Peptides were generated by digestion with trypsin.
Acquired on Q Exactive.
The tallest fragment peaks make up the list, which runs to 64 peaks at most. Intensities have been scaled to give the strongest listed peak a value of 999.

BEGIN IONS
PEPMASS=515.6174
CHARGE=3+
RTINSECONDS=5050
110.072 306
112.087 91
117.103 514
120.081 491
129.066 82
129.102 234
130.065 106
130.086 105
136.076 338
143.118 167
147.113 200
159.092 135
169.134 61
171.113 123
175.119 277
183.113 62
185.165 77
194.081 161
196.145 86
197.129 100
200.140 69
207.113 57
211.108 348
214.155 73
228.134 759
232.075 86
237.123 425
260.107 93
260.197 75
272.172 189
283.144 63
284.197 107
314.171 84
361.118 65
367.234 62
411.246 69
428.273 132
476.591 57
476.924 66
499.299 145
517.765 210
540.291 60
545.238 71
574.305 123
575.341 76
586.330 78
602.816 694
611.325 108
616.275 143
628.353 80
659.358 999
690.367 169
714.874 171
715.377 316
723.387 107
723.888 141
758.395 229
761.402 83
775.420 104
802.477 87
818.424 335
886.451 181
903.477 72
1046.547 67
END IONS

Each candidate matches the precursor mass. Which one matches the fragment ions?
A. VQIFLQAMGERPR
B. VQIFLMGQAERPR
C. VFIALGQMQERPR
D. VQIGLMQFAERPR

Candidate D, VQIGLMQFAERPR.

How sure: 99%
Annotated peaks: imm R-17 at 112.087 | imm F at 120.081 | internal-IG-28 at 143.118 | internal-IG at 171.113 | y1 at 175.119 | a2 at 200.140 | b2-17 at 211.108 | b2 at 228.134 | internal-MQ at 260.107 | y2 at 272.172 | internal-IGL at 284.197 | y3-17 at 411.246 | y3 at 428.273 | y8^2+ at 517.765 | y4-17 at 540.291 | y9^2+ at 574.305 | y10^2+ at 602.816 | y5-17 at 611.325 | y5 at 628.353 | y11^2+ at 659.358 | y12-17^2+ at 714.874 | y12^2+ at 723.387 | y12^2+ 13C at 723.888 | y6-17 at 758.395 | y6 at 775.420 | y7-17 at 886.451 | y7 at 903.477